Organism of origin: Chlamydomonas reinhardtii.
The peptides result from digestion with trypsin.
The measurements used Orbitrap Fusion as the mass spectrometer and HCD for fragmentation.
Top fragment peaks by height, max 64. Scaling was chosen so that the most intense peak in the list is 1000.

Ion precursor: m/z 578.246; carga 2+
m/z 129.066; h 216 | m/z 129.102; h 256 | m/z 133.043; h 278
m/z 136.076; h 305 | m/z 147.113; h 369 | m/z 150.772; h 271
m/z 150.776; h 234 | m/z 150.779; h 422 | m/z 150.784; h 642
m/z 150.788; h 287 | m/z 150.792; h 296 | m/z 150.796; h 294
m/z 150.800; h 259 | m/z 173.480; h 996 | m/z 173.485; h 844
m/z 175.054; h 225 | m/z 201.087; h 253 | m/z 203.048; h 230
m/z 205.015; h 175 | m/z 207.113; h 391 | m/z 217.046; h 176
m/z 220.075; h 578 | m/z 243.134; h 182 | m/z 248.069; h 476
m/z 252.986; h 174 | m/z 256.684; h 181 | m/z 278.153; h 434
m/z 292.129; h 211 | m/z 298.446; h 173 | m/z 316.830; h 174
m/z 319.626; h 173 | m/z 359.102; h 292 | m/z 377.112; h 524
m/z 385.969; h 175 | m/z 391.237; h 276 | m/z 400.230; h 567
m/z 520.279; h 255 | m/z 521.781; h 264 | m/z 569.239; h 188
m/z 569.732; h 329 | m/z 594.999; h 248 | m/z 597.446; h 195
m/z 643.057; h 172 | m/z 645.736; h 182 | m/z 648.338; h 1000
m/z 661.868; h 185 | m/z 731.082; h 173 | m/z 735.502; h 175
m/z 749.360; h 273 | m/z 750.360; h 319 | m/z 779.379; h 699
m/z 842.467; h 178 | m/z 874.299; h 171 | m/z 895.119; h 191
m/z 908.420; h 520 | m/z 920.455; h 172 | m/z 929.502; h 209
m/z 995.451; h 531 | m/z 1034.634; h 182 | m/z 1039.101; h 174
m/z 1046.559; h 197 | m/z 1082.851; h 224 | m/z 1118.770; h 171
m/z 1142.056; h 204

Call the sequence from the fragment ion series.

The 2+ precursor at m/z 578.246 corresponds to a neutral mass of 1154.477 Da.

y ions: C-terminus first, starting mass water plus a proton (19.018):
y1 147.113: +128.095 = K
y2 278.153: +131.040 = M
y3 391.237: +113.084 = L/I
y4 520.279: +129.042 = E
y? 648.338: +128.059 = a gap that could be Q, or A + G
y? 779.379: +131.041 = M
y? 908.420: +129.041 = E
y? 995.451: +87.031 = S
MH+ - last y ion: 160.03 = C(+57.02)

b series, reading in from the N-terminus, initial value a proton (1.007):
b2 248.069: +247.062 = a gap that could be C(+57.02) + S
b3 377.112: +129.043 = E

Together the steps give C(+57.02)SEM{128.059}ELMK, with each open stretch written as its mass. Each L may be isoleucine.

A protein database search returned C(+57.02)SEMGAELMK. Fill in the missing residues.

GA weighs 128.059, for the gap of 128.059.
Peptide mass: 1154.477 Da (calculated).

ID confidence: 99%
Interpreted peaks:
y1-H2O: 129.10
a1: 133.04
y1: 147.11
a2: 220.08
b2: 248.07
y2: 278.15
b3-H2O: 359.10
b3: 377.11
y3: 391.24
y4: 520.28
prec-H2O²⁺: 569.24
prec-NH3²⁺: 569.73
y6: 648.34
y7: 779.38
y8: 908.42
y9: 995.45